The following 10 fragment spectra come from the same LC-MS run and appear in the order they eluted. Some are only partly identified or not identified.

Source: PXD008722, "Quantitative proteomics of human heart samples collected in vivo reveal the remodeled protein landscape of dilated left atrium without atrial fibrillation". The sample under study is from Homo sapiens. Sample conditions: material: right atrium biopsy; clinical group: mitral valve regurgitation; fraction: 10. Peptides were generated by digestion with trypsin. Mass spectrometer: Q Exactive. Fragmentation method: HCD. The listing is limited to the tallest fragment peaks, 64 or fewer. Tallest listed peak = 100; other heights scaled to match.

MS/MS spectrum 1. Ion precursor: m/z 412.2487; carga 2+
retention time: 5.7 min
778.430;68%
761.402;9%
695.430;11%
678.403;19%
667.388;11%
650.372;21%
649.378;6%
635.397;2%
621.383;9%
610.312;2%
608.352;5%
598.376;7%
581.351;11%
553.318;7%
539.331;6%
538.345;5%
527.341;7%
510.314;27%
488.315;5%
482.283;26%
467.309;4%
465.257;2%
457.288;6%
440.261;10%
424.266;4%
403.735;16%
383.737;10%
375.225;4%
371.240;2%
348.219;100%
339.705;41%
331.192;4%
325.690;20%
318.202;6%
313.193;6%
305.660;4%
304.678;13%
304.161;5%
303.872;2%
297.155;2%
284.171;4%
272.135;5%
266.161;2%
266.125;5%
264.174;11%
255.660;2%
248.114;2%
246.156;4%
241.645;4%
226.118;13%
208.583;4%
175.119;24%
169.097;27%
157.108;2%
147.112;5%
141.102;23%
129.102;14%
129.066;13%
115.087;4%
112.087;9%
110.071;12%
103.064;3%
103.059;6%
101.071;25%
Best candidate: unknown

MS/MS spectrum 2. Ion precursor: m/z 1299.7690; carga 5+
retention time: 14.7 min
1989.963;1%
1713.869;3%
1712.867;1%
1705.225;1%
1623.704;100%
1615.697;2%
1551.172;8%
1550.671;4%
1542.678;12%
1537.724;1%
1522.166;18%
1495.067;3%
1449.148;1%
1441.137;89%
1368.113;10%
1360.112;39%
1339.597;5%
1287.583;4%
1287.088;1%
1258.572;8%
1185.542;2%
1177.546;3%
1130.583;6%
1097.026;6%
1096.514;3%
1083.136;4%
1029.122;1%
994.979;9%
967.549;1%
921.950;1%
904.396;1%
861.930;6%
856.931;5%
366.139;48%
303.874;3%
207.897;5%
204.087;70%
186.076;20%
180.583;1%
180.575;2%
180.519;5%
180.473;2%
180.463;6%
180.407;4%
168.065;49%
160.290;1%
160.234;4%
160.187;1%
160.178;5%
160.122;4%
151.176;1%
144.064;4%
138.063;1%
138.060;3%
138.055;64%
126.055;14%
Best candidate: unassigned

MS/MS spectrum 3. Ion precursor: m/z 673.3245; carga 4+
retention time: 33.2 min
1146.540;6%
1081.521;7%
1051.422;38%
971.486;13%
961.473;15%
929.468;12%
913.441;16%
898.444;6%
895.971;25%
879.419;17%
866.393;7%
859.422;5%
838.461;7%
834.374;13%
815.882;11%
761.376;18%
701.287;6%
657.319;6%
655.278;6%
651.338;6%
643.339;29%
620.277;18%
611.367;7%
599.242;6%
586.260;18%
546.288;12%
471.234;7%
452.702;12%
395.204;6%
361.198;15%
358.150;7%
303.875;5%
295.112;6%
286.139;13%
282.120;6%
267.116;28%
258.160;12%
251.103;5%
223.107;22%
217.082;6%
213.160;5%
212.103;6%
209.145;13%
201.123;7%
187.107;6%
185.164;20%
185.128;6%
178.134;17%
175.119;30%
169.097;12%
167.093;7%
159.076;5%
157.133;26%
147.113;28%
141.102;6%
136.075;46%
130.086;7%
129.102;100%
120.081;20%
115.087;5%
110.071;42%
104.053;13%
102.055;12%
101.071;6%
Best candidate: no confident match

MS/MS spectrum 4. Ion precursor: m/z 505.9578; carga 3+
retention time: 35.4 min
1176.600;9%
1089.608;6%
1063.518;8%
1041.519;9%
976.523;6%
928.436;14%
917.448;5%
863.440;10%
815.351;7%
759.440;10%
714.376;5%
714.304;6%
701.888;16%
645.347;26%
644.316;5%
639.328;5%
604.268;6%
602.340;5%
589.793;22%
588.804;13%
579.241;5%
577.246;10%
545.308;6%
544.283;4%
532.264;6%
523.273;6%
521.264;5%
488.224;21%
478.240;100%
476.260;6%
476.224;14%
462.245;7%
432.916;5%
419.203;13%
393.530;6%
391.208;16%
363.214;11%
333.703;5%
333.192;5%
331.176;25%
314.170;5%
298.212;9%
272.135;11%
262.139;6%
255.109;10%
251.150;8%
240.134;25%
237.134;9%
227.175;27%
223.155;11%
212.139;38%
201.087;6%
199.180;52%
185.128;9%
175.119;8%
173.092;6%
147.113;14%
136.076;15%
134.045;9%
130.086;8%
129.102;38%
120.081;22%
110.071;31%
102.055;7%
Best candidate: IILRVWWSTWR
Chance of being right: 75%
Other candidates: none close
Annotation: 175.119: y(1), 199.180: a(2), 227.175: b(2), 462.245: y(3), 588.804: y(8)++, 645.347: y(9)++, 701.888: y(10)++, 1176.600: y(8)

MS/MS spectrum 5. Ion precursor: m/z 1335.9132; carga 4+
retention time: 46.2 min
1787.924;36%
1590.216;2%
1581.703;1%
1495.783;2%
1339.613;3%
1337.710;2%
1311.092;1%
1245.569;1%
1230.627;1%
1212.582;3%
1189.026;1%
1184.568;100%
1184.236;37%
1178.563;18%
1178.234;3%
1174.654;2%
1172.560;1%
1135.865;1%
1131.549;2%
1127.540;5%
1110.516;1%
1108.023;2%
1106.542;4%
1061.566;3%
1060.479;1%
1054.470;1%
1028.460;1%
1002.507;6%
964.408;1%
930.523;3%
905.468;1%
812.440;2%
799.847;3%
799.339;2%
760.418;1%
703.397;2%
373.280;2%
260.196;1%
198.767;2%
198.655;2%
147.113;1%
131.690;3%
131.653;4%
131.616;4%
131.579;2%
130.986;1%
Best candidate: none found

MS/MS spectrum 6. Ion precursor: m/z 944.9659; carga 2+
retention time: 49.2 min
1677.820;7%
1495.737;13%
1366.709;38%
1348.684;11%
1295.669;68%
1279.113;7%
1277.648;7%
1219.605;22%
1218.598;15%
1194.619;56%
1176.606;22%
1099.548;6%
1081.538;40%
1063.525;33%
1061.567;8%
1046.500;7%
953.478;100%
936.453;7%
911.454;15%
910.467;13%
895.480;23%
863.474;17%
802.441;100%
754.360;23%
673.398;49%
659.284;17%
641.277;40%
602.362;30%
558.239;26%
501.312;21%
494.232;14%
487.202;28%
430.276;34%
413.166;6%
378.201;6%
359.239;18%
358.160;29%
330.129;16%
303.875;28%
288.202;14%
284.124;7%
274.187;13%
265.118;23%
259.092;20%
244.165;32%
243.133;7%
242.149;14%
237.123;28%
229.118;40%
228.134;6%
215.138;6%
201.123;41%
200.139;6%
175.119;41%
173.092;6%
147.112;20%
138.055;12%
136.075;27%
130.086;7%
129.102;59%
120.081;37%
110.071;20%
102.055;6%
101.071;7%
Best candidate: no peptide assigned

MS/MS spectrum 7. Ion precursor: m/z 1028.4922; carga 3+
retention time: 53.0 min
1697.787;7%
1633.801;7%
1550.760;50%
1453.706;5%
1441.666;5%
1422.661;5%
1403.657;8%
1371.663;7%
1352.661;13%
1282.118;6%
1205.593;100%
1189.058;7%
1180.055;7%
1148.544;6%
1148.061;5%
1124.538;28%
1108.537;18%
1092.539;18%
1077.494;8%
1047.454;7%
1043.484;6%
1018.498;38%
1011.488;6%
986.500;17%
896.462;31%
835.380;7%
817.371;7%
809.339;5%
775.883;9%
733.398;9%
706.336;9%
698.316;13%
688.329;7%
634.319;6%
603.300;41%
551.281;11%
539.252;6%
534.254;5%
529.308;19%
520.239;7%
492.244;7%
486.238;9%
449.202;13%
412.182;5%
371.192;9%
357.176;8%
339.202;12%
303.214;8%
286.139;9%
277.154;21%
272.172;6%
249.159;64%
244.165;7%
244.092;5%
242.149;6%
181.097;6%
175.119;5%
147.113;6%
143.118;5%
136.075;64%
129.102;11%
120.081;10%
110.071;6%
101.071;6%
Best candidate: no confident match

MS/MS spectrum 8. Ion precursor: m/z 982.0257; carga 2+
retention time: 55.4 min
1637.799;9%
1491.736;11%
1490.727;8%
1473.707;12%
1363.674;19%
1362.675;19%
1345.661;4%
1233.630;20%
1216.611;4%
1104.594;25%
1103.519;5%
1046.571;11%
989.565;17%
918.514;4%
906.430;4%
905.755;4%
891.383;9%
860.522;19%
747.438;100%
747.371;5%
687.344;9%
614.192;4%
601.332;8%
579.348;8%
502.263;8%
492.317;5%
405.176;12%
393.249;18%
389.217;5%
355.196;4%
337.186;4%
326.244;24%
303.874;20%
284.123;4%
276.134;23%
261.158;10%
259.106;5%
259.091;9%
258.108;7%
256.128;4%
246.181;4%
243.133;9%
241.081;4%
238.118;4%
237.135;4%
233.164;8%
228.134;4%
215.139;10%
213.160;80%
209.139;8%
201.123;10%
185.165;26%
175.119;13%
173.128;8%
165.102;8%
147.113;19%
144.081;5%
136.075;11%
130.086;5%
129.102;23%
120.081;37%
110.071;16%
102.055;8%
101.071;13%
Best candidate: unidentified

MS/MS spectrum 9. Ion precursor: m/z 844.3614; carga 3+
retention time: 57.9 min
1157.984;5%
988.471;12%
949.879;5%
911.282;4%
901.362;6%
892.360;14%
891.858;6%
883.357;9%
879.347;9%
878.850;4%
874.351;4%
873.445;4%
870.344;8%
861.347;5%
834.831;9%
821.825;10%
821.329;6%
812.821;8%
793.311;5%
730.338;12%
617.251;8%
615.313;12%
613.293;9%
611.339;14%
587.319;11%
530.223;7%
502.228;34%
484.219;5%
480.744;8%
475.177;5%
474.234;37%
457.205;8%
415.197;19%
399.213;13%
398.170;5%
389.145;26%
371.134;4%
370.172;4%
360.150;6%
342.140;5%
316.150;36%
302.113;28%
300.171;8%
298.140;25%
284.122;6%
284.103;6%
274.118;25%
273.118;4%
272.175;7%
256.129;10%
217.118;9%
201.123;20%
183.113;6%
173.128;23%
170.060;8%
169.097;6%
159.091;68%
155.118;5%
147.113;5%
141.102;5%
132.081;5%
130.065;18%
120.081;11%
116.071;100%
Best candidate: unassigned

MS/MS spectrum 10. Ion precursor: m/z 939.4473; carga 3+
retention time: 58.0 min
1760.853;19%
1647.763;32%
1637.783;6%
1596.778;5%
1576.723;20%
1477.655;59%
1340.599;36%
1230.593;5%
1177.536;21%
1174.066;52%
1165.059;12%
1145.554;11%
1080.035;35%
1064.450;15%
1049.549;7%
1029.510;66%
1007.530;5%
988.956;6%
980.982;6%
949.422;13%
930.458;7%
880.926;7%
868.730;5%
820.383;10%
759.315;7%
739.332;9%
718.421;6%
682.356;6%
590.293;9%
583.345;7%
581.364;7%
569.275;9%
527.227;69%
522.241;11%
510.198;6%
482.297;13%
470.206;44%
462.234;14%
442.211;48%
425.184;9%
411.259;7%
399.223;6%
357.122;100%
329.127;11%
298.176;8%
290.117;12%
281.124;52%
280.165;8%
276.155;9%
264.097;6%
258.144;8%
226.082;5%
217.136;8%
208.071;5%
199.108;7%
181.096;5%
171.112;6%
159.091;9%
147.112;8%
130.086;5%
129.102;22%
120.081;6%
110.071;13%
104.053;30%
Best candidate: no reliable match